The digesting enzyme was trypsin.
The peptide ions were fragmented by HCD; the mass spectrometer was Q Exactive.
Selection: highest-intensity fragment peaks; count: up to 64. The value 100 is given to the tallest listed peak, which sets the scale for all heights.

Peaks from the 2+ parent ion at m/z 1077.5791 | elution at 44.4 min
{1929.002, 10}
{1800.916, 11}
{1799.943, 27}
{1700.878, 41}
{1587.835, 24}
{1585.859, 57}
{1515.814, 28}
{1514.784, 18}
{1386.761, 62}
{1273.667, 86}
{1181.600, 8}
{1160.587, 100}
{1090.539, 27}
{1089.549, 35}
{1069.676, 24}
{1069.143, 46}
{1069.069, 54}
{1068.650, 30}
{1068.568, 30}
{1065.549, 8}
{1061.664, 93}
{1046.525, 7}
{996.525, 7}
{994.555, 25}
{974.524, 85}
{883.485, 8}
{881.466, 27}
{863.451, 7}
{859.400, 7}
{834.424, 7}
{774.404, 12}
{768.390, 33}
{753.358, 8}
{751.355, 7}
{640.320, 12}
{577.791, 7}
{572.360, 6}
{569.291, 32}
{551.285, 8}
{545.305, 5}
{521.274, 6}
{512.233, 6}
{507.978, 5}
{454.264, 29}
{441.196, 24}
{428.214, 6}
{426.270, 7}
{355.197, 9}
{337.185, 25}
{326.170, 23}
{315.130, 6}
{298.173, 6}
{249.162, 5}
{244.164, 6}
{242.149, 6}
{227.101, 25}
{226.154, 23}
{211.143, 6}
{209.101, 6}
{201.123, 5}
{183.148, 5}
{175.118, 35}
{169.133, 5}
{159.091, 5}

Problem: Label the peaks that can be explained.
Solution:
175.118,y1 +R
545.305,y4 +QLE
774.404,y6 +TQ
974.524,y8 +SI
1089.549,y9 +D
1160.587,y10 +A
1273.667,y11 +I
1386.761,y12 +L
1585.859,y14 +AQ
1700.878,y15 +D
1799.943,y16 +V
1929.002,y17 +E
226.154,b2 +KP
355.197,b3 +E
454.264,b4 +V
569.291,b5 +D
640.320,b6 +A
768.390,b7 +Q
881.466,b8 +L
994.555,b9 +I
337.185,b3-18
551.285,b5-18
751.355,b7-17
863.451,b8-18
426.270,a4
1068.568,p-18^2
1069.069,p-17^2
201.123,int. SI
227.101,int. PE
242.149,int. QL
315.130,int. DAQ
326.170,int. PEV
428.214,int. DAQL
441.196,int. PEVD
512.233,int. PEVDA

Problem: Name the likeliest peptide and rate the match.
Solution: {"KPEVDAQLIADSITQQLER": "99%"}

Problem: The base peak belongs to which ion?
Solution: The signal at m/z 1160.587 corresponds to y10, namely the last 10 residues (ADSITQQLER), charge 1+.

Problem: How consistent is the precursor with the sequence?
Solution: Compared with the calculated m/z (1077.5737), the error amounts to +5.0 ppm.

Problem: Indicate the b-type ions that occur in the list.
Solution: b2, b3, b4, b5, b6, b7, b8 and b9.

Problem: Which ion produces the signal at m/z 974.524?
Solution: Peak at m/z 974.524, assigned y8: the last 8 residues (SITQQLER), charge 1+.